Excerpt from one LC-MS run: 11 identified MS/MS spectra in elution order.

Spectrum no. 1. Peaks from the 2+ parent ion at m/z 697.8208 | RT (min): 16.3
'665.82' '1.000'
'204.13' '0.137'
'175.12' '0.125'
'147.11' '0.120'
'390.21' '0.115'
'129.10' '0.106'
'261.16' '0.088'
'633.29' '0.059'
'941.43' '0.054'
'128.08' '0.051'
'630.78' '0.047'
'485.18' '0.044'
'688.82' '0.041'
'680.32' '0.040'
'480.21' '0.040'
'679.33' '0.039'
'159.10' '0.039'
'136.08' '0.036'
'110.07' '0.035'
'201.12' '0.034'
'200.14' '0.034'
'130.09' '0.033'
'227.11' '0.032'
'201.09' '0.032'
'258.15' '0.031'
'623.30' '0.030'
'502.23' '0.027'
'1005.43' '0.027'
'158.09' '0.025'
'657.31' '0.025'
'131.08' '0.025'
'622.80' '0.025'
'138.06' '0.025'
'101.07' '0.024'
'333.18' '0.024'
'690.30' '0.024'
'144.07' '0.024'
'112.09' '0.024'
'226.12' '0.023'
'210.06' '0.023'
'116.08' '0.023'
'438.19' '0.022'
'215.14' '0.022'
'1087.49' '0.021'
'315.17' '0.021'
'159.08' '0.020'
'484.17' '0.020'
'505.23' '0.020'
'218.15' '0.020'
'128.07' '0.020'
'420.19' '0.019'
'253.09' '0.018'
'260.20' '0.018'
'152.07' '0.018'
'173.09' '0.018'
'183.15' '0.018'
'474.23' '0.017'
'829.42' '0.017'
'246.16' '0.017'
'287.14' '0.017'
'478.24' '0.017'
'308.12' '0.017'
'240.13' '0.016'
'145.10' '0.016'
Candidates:
  SREEM[Oxidation]LQDQSR [90%]
Protein match: Myosin-2 (myo-2, P12845) | Neutral mass: 1393.627 Da
Peak annotations:
175.12	y1+
390.21	y3+
505.23	y4+
633.29	y5+
502.23	b4+
1005.43	b8+
158.09	y1-NH3+
829.42	y7-CH4SO+
1087.49	y9-CH4SO+
227.11	b2-NH3+
941.43	b8-CH4SO+
474.23	a4+
665.82	precursor-CH4SO++
688.82	precursor-H2O++
101.07	Q immonium
112.09	R-NH3 immonium

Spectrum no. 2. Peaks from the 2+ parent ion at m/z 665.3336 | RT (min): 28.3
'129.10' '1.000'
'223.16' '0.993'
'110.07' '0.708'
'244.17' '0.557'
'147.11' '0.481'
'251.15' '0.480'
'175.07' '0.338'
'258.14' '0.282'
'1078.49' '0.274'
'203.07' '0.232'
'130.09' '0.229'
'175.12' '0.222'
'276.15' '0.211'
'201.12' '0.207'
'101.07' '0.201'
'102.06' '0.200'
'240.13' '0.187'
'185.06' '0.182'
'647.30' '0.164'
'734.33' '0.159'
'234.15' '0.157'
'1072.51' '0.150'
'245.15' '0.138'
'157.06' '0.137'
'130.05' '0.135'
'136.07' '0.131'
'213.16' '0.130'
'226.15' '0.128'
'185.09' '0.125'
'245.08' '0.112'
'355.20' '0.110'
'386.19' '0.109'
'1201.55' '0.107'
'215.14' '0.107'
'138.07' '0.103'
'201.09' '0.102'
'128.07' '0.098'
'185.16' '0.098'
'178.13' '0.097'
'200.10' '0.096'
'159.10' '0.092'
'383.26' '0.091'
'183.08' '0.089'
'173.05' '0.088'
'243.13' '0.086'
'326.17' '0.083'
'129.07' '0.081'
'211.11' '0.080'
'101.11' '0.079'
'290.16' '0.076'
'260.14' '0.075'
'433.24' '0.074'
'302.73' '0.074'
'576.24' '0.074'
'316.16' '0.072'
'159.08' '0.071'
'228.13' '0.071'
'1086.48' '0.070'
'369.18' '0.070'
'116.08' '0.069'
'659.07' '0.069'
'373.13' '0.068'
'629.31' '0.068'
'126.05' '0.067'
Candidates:
  KEEELQAEEPK [99%]
Protein match: SAP domain-containing ribonucleoprotein (ccar-1, A0A0S4XR43) | Neutral mass: 1328.653 Da
Peak annotations:
147.11	y1+
244.17	y2+
1072.51	y9+
1201.55	y10+
258.14	b2+
629.31	b5+
129.10	y1-H2O+
130.09	y1-NH3+
226.15	y2-H2O+
355.20	y3-H2O+
240.13	b2-H2O+
369.18	b3-H2O+
101.11	a1+
101.07	Q immonium
102.06	E immonium

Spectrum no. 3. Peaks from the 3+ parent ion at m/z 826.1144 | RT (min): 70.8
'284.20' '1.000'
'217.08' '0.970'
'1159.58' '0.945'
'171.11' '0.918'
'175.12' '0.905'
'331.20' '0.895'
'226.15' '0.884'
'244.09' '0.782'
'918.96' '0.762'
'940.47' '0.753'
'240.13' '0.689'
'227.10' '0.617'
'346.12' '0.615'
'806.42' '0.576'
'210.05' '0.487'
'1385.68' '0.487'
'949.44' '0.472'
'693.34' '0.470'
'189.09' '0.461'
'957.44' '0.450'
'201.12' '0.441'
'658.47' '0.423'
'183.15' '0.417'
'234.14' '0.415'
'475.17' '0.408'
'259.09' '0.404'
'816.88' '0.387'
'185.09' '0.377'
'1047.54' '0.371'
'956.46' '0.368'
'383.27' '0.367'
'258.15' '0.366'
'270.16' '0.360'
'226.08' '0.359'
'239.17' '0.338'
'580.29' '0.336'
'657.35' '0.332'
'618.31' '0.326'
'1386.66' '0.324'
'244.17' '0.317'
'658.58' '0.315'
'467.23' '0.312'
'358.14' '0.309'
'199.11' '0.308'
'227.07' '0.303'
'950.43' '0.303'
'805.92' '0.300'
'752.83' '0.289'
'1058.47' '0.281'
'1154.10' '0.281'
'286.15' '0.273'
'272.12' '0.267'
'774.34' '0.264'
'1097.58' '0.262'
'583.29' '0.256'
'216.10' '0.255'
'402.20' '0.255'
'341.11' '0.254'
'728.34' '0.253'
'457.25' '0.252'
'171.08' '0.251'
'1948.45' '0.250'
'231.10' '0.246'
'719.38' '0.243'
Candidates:
  VAIVEKPEPKPEPITETEASPSK [99%]
Protein match: SAP domain-containing protein (acin-1, P91156) | Neutral mass: 2475.321 Da
Peak annotations:
234.14	y2+
331.20	y3+
618.31	y6+
949.44	y9+
1159.58	y11+
580.29	y11++
1385.68	y13+
693.34	y13++
805.92	y15++
918.96	y17++
1047.54	y19++
171.11	b2+
284.20	b3+
383.27	b4+
272.12	internal SPS
806.42	y15++ isotope

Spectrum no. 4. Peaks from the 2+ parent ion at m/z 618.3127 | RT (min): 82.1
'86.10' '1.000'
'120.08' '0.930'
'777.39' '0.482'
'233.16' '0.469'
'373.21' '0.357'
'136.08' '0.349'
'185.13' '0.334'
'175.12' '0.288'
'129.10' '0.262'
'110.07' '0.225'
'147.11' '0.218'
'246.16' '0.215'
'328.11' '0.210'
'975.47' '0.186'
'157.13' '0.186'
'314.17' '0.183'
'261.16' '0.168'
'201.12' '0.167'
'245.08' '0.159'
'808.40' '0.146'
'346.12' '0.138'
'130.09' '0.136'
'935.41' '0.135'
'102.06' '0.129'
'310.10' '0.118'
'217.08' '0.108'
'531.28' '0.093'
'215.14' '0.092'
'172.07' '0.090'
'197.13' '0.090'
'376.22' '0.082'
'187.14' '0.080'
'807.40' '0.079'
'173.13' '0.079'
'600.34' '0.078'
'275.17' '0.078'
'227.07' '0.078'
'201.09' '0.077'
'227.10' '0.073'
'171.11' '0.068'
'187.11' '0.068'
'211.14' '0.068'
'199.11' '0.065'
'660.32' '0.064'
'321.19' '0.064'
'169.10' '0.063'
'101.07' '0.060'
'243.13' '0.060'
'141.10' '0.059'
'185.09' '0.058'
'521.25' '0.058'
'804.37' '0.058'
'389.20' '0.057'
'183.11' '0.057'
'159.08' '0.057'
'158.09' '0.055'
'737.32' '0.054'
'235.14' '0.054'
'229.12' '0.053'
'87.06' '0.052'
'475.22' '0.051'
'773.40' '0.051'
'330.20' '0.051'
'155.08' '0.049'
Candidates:
  FLSDLESAPEK [99%]
Protein match: Aspartate aminotransferase, cytoplasmic (got-1.2, Q22067) | Neutral mass: 1234.611 Da
Peak annotations:
147.11	y1+
373.21	y3+
531.28	y5+
660.32	y6+
773.40	y7+
975.47	y9+
261.16	b2+
129.10	y1-H2O+
130.09	y1-NH3+
233.16	a2+
86.10	L/I immonium
102.06	E immonium
120.08	F immonium

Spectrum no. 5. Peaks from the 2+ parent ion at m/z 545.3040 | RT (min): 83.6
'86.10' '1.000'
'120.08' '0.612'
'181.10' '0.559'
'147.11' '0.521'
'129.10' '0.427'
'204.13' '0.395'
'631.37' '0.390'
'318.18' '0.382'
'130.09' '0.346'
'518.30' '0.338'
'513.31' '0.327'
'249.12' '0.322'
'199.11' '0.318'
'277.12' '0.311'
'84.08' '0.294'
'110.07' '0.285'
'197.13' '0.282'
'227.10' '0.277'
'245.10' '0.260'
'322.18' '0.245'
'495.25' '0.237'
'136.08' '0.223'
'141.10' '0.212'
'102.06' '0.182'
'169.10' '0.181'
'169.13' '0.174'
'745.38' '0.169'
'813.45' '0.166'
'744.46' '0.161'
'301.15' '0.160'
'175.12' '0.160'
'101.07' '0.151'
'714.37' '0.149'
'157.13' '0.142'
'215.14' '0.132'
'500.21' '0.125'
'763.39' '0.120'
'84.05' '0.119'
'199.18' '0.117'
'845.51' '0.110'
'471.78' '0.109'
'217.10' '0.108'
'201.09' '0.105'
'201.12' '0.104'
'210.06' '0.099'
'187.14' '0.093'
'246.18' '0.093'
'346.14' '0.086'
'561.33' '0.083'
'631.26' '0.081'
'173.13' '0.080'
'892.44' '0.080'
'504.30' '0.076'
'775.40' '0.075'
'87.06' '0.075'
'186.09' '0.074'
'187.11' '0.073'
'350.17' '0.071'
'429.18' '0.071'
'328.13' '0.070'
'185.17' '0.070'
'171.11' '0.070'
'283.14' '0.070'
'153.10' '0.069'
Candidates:
  M[Oxidation]PTILSINGK [99%]
Neutral mass: 1088.593 Da
Peak annotations:
147.11	y1+
204.13	y2+
318.18	y3+
518.30	y5+
631.37	y6+
744.46	y7+
845.51	y8+
471.78	y9++
245.10	b2+
346.14	b3+
129.10	y1-H2O+
130.09	y1-NH3+
187.11	y2-NH3+
301.15	y3-NH3+
181.10	b2-CH4SO+
328.13	b3-H2O+
217.10	a2+
513.31	precursor-CH4SO++
84.08	K-NH3 immonium
86.10	L/I immonium
87.06	N immonium

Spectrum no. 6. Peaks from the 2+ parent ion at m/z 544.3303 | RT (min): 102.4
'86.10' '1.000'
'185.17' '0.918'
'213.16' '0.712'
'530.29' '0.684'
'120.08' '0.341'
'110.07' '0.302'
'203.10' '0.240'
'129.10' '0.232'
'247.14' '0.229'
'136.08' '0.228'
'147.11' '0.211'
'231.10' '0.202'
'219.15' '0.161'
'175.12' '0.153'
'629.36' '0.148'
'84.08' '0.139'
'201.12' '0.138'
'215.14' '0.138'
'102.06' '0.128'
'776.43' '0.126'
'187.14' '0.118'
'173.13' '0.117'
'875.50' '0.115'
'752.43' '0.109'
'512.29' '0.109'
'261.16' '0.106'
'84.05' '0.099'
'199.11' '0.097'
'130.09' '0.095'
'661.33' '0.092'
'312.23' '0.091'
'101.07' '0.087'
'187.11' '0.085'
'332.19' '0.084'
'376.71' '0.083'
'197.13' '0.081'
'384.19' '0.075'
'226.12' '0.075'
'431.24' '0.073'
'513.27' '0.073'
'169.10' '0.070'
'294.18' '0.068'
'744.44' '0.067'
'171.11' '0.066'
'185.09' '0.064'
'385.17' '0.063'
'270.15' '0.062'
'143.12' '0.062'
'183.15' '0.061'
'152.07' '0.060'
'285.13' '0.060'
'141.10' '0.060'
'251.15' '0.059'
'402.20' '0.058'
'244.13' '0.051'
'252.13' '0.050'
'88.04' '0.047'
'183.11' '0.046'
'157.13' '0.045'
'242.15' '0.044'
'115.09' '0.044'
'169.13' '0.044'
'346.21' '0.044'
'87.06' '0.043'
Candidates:
  VLVFVPTANK [99%]
Neutral mass: 1086.646 Da
Peak annotations:
147.11	y1+
261.16	y2+
332.19	y3+
530.29	y5+
629.36	y6+
776.43	y7+
875.50	y8+
213.16	b2+
312.23	b3+
129.10	y1-H2O+
130.09	y1-NH3+
244.13	y2-NH3+
512.29	y5-H2O+
513.27	y5-NH3+
185.17	a2+
169.13	internal VP-CO
171.11	internal PT-CO
197.13	internal VP
199.11	internal PT
219.15	internal VF-CO
247.14	internal VF
252.13	internal PTA-H2O
270.15	internal PTA
346.21	internal VFV
384.19	internal PTAN
84.08	K-NH3 immonium
86.10	L/I immonium
87.06	N immonium
120.08	F immonium

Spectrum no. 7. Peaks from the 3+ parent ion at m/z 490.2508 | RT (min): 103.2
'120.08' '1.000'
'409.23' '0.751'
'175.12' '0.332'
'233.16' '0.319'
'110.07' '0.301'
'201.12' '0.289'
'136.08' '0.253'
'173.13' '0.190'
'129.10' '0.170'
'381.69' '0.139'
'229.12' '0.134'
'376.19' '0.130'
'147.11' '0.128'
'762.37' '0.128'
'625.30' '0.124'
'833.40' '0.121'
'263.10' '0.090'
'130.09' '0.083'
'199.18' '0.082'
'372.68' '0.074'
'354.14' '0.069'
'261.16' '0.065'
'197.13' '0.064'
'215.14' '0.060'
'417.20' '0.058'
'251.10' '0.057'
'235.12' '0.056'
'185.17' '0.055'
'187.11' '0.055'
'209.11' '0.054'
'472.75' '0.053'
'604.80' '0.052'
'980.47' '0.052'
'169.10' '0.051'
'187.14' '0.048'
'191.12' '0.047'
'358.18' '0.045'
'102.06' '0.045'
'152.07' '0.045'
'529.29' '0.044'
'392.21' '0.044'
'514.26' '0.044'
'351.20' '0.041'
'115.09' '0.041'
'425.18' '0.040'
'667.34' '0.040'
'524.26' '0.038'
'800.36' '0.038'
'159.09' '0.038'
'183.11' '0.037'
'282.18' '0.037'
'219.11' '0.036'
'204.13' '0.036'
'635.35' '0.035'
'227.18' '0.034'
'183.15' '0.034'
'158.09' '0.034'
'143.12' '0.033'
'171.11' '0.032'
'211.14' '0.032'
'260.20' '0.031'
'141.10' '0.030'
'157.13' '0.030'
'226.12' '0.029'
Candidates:
  LFDLFAHTDPHR [99%]
Protein match: sphinganine-1-phosphate aldolase (spl-3, Q966E7) | Neutral mass: 1467.731 Da
Peak annotations:
175.12	y1+
409.23	y3+
524.26	y4+
625.30	y5+
762.37	y6+
381.69	y6++
833.40	y7+
417.20	y7++
980.47	y8+
604.80	y10++
261.16	b2+
376.19	b3+
158.09	y1-NH3+
392.21	y3-NH3+
372.68	y6-H2O++
358.18	b3-H2O+
233.16	a2+
191.12	internal FA-CO
201.12	internal DL-CO
209.11	internal AH
219.11	internal FA
229.12	internal DL
235.12	internal PH
263.10	internal FD
425.18	internal AHTD
110.07	H immonium
120.08	F immonium

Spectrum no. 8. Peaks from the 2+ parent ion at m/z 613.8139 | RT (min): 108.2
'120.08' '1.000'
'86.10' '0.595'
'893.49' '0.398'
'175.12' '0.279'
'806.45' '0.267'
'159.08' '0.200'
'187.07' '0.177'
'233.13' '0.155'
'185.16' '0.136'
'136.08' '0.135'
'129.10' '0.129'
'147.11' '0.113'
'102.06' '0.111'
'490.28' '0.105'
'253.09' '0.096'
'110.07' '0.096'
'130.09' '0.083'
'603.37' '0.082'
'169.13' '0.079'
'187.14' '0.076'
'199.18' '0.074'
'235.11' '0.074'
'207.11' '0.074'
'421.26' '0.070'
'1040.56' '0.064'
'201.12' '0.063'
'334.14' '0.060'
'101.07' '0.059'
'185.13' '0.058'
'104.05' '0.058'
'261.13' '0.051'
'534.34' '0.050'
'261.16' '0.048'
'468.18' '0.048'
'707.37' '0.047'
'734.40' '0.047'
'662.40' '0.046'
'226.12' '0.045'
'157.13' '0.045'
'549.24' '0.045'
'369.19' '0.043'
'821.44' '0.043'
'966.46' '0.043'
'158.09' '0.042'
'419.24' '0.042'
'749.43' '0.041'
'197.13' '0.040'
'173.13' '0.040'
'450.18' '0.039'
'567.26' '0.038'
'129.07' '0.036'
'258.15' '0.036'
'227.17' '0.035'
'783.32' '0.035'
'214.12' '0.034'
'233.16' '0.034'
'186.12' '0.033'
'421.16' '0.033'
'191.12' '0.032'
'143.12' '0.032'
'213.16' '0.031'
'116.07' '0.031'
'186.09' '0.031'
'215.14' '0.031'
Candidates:
  DAFSGSQIFVR [99%]
Protein match: Nuclear cap-binding protein subunit 1 (ncbp-1, O01763) | Neutral mass: 1225.613 Da
Peak annotations:
175.12	y1+
421.26	y3+
534.34	y4+
662.40	y5+
749.43	y6+
806.45	y7+
893.49	y8+
1040.56	y9+
187.07	b2+
334.14	b3+
158.09	y1-NH3+
159.08	a2+
207.11	internal FS-CO
235.11	internal FS
86.10	L/I immonium
101.07	Q immonium
120.08	F immonium

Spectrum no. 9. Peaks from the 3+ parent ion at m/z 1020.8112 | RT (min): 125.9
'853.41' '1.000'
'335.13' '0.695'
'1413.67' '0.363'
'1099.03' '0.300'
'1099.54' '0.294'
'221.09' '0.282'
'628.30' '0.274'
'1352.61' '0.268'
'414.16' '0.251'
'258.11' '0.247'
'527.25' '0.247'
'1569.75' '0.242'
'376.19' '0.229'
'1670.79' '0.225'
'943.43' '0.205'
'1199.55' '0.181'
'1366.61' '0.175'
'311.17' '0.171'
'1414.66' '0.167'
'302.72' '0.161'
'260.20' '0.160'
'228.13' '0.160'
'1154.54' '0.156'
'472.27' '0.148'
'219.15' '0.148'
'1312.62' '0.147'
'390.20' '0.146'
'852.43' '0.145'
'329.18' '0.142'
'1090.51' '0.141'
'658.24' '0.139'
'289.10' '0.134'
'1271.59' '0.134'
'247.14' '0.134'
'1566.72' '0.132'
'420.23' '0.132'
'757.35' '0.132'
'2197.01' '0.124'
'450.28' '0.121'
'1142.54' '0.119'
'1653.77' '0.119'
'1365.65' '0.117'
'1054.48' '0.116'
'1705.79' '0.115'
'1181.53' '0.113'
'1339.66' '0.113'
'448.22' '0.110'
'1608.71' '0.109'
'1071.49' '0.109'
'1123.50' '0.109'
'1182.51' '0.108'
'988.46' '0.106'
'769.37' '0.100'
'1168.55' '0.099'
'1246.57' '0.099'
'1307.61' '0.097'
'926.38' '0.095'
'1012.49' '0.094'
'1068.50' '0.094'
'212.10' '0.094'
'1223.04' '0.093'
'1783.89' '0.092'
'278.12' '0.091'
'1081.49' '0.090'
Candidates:
  GYNIAGC[Carbamidomethyl]QPSNDLTGVTLQQWETHNEK [99%]
Protein match: Abnormal cell migration protein 18-like fibronectin type I domain-containing protein (CELE_F25E2.2, G4SF79) | Neutral mass: 3059.412 Da
Peak annotations:
390.20	y3+
527.25	y4+
628.30	y5+
757.35	y6+
943.43	y7+
1071.49	y8+
1199.55	y9+
1312.62	y10+
1413.67	y11+
1569.75	y13+
1670.79	y14+
1783.89	y15+
2197.01	y19+
1099.03	y19++
1271.59	y22++
221.09	b2+
335.13	b3+
448.22	b4+
1054.48	y8-NH3+
1181.53	y9-H2O+
1182.51	y9-NH3+
1653.77	y14-NH3+
1090.51	y19-NH3++
1154.54	y20-NH3++
228.13	internal NI
278.12	internal YN
289.10	internal C[Carbamidomethyl]Q
414.16	internal PSND
Another precursor seems to contribute: VFEVSLGDLNNSEADFRK/2 at m/z 1020.51, with b2+ 247.14, b3+ 376.19, y3+ 450.28, y7+ 852.43, y12+ 1365.65

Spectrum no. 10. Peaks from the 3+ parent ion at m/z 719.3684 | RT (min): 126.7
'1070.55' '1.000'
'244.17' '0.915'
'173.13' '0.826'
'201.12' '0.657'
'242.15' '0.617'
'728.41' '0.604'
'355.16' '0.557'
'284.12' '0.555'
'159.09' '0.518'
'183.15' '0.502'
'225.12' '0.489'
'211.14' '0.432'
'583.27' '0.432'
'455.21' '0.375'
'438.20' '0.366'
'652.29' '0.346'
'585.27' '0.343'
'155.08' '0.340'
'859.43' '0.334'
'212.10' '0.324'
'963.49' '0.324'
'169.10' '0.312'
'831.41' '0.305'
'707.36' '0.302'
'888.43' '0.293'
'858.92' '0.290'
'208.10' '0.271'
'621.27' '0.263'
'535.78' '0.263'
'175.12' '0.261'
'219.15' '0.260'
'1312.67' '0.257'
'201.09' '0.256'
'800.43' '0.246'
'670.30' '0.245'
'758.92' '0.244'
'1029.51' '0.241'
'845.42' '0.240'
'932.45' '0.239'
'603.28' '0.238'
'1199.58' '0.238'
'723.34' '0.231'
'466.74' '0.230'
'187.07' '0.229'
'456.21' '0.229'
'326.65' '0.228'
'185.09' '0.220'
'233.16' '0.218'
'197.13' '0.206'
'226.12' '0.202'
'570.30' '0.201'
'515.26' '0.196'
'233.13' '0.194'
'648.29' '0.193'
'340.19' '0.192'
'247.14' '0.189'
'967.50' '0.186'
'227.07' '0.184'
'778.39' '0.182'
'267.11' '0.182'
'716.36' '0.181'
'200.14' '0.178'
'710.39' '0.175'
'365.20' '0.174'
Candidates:
  LQPGEATFLEPNMPHAYLK [90%]
Protein match: Probable mannose-6-phosphate isomerase (ZK632.4, P34650) | Neutral mass: 2155.083 Da
Peak annotations:
728.41	y6+
1070.55	y9+
535.78	y9++
1199.58	y10+
1312.67	y11+
242.15	b2+
225.12	b2-NH3+

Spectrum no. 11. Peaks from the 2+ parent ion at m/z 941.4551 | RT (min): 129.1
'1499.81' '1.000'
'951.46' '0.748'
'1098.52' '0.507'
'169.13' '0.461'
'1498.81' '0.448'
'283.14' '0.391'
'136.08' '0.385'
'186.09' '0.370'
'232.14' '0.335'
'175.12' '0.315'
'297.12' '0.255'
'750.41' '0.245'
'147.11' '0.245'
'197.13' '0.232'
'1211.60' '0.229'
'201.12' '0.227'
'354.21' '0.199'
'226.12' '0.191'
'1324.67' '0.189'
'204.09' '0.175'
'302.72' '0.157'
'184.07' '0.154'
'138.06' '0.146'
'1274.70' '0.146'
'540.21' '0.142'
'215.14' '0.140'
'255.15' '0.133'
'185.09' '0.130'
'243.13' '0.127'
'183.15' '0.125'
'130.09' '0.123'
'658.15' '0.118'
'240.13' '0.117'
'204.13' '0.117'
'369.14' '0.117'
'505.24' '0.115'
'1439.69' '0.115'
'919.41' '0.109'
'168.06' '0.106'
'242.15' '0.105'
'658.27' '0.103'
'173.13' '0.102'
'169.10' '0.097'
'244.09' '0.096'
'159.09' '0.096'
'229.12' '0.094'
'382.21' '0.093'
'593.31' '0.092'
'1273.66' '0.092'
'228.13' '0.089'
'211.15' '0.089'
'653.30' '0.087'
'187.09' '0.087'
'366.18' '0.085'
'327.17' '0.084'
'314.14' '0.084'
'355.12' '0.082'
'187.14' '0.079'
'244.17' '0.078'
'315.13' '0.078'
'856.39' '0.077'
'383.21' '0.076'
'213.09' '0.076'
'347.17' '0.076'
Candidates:
  EGQQDLLFPSYVSADGR [99%]
Protein match: Protein sax-3 (sax-3, G5EBF1) | Neutral mass: 1880.896 Da
Peak annotations:
175.12	y1+
232.14	y2+
347.17	y3+
505.24	y5+
951.46	y9+
1098.52	y10+
1211.60	y11+
1324.67	y12+
315.13	b3+
297.12	b3-H2O+
540.21	b5-H2O+
653.30	b6-H2O+
244.09	internal ADG
314.14	internal GQQ
136.08	Y immonium

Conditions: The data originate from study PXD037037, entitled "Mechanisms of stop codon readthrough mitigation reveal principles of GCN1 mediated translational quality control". Species in the dataset: Caenorhabditis elegans and Homo sapiens. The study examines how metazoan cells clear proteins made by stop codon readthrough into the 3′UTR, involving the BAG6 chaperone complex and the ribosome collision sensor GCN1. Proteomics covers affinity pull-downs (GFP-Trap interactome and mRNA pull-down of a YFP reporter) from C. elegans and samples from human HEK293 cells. The digesting enzyme was trypsin. Instrument and fragmentation method: Q Exactive HF, HCD.